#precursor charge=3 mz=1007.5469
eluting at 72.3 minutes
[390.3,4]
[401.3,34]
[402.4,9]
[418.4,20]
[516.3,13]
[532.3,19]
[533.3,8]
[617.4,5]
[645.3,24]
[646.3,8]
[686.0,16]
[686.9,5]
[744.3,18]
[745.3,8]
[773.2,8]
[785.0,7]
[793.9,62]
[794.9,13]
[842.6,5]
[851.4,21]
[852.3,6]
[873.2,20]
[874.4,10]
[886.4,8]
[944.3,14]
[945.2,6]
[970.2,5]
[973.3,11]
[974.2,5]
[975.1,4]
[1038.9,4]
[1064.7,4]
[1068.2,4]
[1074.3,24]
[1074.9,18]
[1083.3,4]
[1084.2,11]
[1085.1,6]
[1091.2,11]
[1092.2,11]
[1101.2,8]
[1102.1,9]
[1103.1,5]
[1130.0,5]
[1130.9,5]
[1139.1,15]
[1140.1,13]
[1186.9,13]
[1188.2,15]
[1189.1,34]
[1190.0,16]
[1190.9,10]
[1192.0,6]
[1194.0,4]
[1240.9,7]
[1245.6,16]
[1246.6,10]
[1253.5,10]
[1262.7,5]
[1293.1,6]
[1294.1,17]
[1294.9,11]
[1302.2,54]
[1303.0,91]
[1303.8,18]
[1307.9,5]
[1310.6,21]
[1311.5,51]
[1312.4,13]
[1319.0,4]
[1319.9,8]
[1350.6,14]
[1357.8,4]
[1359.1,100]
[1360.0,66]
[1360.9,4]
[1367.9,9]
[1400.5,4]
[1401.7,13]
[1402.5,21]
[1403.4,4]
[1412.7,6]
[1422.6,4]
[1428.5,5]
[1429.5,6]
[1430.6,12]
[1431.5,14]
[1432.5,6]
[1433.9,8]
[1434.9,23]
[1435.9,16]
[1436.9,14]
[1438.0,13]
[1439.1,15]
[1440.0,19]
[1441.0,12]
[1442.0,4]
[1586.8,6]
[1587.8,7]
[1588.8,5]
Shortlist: {"[+304.2054]-LNLVEAFVEDSELRQSLQEDLLR": 0.99}
Calculated monoisotopic mass: 3019.6133 Da; Precursor mass error: +1.8 ppm; Explained intensity: 34%; Neutral mass: 3019.619 Da; Stretches of unproven order: L3-V4, A6-E9, S11-E12, L13-Q15, L17-E19, L21-R23
Interpreted peaks: y3 (401.3); y4 (516.3); y7 (886.4); y8 (973.3); y11^2+ (686.0); y13 (1586.8); y13^2+ (793.9); y14^2+ (851.4); y18^2+ (1074.9); y19^2+ (1139.1); y21^2+ (1245.6); y22^2+ (1302.2); b1 (418.4); b2 (532.3); b4 (744.3); b9 (1319.9); b10 (1434.9); b16^2+ (1068.2); b19^2+ (1253.5); b20^2+ (1310.6); a1 (390.3); a3 (617.4); y5 or b3 (645.3); y3 isotope (402.4); b2 isotope (533.3); b4 isotope (745.3); y8 isotope (974.2); b10 isotope (1435.9); y13 isotope (1587.8)

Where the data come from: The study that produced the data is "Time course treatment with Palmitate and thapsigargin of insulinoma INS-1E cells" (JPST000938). The specimen is from Rattus rattus. Sample details: material: INS-1E insulinoma cells; strain: INS-1E. Enzyme: trypsin. Acquisition: CID on LTQ Orbitrap Velos. Low-resolution MS/MS; allow 0.5 m/z on fragment masses.